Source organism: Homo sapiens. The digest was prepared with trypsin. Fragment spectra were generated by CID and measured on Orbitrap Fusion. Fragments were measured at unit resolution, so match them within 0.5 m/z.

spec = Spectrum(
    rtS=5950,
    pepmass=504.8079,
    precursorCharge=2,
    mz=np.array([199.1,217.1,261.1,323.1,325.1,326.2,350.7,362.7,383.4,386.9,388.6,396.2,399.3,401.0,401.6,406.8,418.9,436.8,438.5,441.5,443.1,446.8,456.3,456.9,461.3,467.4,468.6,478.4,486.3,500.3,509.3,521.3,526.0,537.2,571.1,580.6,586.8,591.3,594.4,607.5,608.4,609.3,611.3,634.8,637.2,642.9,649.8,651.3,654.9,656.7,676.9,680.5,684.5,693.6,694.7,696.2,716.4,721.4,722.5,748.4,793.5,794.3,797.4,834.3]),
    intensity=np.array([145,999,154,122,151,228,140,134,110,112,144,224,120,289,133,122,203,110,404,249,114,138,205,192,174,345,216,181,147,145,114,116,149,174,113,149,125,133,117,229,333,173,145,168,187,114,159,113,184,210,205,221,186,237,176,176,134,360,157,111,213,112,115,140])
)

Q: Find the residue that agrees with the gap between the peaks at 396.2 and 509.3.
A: The distance between the peaks is 113.1, which fits the residue mass of leucine or isoleucine (L/I), 113.1.

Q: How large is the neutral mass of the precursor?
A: 1007.601 Da, which is the difference m/z − 1.00728 multiplied by 2.

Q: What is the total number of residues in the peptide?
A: Residue count: 10.

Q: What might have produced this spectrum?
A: APQVLVLAPT - secure, 98%

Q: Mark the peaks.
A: 199.1 y2-H2O, 217.1 y2, 396.2 b4, 500.3 y5, 509.3 b5, 591.3 b6-NH3, 608.4 b6, 609.3 b6 M+1, 721.4 b7, 722.5 b7 M+1

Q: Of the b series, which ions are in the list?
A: b4, b5, b6 and b7.

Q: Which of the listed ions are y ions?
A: y2 and y5.

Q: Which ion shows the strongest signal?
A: Ion y2 is the peak at m/z 217.1: the last 2 residues (PT), charge 1+.